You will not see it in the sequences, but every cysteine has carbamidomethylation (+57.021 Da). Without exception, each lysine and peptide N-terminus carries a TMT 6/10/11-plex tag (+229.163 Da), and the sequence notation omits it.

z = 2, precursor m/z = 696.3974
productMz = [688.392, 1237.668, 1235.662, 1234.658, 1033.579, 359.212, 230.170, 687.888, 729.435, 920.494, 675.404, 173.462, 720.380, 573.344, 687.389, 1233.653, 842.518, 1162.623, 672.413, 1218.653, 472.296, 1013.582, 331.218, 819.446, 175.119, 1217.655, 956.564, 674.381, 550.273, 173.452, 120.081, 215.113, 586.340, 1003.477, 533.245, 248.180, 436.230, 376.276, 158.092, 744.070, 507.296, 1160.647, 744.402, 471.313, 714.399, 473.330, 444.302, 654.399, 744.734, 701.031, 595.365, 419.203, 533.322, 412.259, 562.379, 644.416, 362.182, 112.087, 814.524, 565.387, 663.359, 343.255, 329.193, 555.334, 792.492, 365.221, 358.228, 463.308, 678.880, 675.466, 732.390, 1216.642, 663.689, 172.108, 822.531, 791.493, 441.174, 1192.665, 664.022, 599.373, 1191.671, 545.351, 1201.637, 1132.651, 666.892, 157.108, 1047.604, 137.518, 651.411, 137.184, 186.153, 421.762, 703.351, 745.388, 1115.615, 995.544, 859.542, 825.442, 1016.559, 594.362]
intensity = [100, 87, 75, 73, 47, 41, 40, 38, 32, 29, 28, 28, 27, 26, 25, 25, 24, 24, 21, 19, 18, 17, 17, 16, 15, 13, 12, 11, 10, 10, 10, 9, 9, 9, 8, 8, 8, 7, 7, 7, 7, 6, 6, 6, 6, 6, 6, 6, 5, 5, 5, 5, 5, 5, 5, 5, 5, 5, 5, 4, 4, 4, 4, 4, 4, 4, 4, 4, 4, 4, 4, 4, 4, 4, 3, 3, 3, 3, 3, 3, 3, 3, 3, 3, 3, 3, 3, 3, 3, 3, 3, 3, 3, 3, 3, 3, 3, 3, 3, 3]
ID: ELTVGINGFGR - 0.99
Chemical formula: C59[13C]4H103N16[15N]O18
Theoretical neutral mass: 1390.7772 Da
Error: +2.2 ppm
Explained intensity: 44%
Cleavages seen: 10 of 10
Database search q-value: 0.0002
Protein: Glyceraldehyde-3-phosphate dehydrogenase, testis-specific (GAPDHS, O14556)
Position in protein: 75-85
Organism: Homo sapiens
Neutral mass: 1390.780 Da
Ion assignments: {"112.087": "imm(R-NH3)", "120.081": "imm(F)", "157.108": "y1-H2O", "158.092": "y1-NH3", "175.119": "y1", "215.113": "y2-NH3", "230.170": "intact tag", "331.218": "a1", "359.212": "b1", "362.182": "y3-NH3", "419.203": "y4-NH3", "436.230": "y4", "444.302": "a2", "472.296": "b2", "533.245": "y5-NH3", "545.351": "a3", "550.273": "y5", "555.334": "b3-H2O", "573.344": "b3", "644.416": "a4", "654.399": "b4-H2O", "663.359": "y6", "672.413": "b4", "687.389": "precursor-H2O^2", "687.888": "precursor-NH3^2", "703.351": "y7-NH3", "720.380": "y7", "729.435": "b5", "814.524": "a6", "819.446": "y8", "842.518": "b6", "920.494": "y9", "956.564": "b7", "1013.582": "b8", "1016.559": "y10-NH3", "1033.579": "y10", "1132.651": "a9", "1160.647": "b9"}

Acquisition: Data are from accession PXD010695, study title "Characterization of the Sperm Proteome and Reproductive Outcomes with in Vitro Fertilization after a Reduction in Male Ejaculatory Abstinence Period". Organism of origin: Homo sapiens. Sample conditions: material: sperm from semen; clinical group: normal. Protease: trypsin. For these measurements the instrument was Orbitrap Fusion and fragmentation was done by HCD.